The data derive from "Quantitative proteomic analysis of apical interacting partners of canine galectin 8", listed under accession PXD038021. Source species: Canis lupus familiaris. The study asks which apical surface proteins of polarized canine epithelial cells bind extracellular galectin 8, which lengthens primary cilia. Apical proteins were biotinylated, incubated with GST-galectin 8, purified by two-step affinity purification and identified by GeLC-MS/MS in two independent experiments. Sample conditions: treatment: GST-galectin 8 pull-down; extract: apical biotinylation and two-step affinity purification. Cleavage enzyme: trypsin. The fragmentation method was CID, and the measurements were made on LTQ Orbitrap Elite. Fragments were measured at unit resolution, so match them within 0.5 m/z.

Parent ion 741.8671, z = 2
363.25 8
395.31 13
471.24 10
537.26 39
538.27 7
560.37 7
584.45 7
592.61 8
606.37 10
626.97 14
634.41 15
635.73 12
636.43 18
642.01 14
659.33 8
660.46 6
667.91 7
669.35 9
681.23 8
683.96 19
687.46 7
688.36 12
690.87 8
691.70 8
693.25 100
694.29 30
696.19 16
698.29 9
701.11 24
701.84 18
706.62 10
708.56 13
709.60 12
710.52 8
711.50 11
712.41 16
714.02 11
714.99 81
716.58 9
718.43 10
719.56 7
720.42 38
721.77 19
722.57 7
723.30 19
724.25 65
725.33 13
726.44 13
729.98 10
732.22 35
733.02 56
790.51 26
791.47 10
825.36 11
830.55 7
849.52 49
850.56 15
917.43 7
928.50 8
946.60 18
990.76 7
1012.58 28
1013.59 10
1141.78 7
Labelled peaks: y3 (363.25) | b4 (471.24) | y4 (537.26) | y4 iso1 (538.27) | a5 (606.37) | b5 (634.41) | y5 (636.43) | y6 (693.25) | y6 iso1 (694.29) | prec-H2O(2+) (733.02) | b7 (790.51) | b7 iso1 (791.47) | y8 (849.52) | y8 iso1 (850.56) | b9-H2O (928.50) | b9 (946.60) | y9 (1012.58) | y9 iso1 (1013.59)
Candidate peptides:
- VLEEYGVGVC(pam)STR, 90%
Formula: C63H103N17O22S; Theoretical neutral mass: 1481.7184 Da; Mass error: +0.8 ppm; Backbone bonds with an ion: 6 of 12; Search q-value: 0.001; Neutral mass: 1481.720 Da